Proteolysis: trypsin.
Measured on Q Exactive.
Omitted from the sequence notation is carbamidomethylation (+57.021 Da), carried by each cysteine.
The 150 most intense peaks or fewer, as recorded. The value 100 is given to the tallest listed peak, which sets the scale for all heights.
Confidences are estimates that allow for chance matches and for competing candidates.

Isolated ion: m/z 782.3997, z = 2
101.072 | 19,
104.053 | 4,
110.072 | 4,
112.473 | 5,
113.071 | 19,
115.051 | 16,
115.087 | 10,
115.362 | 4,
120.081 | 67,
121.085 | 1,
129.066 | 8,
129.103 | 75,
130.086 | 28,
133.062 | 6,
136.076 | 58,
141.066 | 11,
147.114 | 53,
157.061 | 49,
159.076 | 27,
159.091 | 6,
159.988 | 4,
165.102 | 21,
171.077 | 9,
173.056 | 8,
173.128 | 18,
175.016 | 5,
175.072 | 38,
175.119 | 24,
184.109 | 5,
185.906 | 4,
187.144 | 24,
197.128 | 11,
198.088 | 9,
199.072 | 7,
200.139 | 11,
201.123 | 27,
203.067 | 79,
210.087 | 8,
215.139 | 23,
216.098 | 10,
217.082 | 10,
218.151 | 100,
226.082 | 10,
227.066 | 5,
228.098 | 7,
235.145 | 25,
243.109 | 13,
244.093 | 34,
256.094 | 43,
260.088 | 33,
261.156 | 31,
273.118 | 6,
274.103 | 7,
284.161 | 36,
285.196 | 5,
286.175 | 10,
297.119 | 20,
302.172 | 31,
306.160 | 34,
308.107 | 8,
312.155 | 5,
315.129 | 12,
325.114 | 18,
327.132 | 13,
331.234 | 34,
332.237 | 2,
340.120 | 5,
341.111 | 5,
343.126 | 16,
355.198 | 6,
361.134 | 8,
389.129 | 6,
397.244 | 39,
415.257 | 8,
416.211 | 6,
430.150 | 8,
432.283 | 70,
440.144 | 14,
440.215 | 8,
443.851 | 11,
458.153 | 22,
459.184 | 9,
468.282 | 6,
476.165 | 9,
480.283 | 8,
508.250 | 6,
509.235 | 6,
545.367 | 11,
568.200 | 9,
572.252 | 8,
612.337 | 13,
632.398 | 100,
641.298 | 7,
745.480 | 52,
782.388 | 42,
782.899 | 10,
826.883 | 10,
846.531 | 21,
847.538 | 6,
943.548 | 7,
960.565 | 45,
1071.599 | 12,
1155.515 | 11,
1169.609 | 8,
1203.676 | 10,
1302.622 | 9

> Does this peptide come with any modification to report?
No modification to report.

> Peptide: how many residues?
Residue count: 15.

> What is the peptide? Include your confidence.
SDGTDQNTISLTIAK
Posterior probability: 99%

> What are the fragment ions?
101.072: imm(Q), 129.103: y1-H2O, 130.086: y1-NH3, 147.114: y1, 175.072: a2, 200.139: y2-H2O, 201.123: y2-NH3, 203.067: b2, 218.151: y2, 256.094: DGT-H2O internal, 260.088: b3, 274.103: DGT internal, 284.161: TIS-H2O internal, 286.175: TIA internal, 302.172: TIS internal, 331.234: y3, 332.237: y3 isotope, 343.126: b4-H2O, 361.134: b4, 389.129: DGTD internal, 415.257: y4-NH3, 432.283: y4, 458.153: b5-H2O, 459.184: TDQN internal, 476.165: b5, 545.367: y5, 632.398: y6, 745.480: y7, 846.531: y8, 847.538: y8 isotope, 943.548: y9-NH3, 960.565: y9, 1071.599: y10-NH3

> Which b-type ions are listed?
b2, b3, b4 and b5.